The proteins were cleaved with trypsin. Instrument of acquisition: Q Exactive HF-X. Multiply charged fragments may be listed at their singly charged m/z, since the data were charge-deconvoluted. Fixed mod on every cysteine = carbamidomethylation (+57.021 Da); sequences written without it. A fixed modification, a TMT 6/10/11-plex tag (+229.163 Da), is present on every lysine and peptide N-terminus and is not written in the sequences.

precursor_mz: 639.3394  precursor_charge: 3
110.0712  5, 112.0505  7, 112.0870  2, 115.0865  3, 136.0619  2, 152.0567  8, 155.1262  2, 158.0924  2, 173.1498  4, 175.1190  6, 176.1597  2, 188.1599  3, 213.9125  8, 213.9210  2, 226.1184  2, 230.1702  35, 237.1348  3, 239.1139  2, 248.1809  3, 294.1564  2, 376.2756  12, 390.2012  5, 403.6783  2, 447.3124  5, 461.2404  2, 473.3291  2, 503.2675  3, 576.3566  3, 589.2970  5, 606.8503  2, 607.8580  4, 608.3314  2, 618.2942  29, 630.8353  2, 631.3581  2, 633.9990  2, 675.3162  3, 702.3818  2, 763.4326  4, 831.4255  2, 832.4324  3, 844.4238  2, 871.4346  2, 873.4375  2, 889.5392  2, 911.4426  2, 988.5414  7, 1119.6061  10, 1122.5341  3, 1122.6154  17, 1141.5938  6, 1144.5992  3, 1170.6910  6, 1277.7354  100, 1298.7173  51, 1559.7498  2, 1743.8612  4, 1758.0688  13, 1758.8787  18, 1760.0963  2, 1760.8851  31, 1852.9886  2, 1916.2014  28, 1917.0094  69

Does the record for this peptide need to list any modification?
No modification to report.

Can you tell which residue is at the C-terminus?
Lysine [K].

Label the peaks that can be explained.
imm R-NH3 (112.0870) | intact tag (230.1702) | y1 (376.2756) | b3 (503.2675) | b4 (618.2942) | b5 (675.3162) | y4 (763.4326) | b7-NH3 (911.4426) | y6 (988.5414) | y9 (1298.7173)

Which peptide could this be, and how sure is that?
GSEDGPRPQSNWK, 99%

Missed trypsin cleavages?
Zero missed sites.